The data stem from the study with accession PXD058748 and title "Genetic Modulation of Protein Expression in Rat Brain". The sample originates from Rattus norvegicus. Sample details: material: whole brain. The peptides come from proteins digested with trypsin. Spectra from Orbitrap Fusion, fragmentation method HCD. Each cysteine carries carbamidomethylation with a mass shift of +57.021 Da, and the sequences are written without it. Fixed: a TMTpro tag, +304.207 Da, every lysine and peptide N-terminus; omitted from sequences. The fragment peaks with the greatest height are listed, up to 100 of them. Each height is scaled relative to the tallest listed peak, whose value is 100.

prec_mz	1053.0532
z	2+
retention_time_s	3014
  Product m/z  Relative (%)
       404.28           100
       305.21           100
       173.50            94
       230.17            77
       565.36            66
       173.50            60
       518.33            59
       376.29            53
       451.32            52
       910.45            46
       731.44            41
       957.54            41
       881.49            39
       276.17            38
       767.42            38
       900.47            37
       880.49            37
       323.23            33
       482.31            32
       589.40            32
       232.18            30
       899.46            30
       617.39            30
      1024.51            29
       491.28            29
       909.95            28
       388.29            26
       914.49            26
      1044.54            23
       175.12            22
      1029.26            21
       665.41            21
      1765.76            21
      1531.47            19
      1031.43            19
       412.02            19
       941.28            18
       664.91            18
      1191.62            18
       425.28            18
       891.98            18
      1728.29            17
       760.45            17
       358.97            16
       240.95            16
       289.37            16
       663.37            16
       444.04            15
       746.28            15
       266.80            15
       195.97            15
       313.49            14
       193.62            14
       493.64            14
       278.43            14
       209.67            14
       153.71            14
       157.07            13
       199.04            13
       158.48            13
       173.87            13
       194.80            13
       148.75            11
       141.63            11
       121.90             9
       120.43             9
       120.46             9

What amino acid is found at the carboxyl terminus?
Lysine, symbol K.

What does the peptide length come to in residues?
Number of residues: 13.

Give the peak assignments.
451.32: y1 +K; 565.36: y2 +N; 767.42: y4 +SD; 914.49: y5 +F; 404.28: b1 +V; 518.33: b2 +N; 617.39: b3 +V; 731.44: b4 +N; 1191.62: b8; 376.29: a1; 589.40: a3; 1044.54: precursor-NH3++; 305.21: intact tag

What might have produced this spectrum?
#1 VNVNTEETFSDNK [high, 99%]

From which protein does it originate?
Adenomatous polyposis coli protein (Apc, P70478), residues 1795 to 1807.

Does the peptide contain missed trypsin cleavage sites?
The peptide contains none.

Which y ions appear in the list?
y1, y2, y4 and y5.

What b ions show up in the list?
b1, b2, b3, b4 and b8.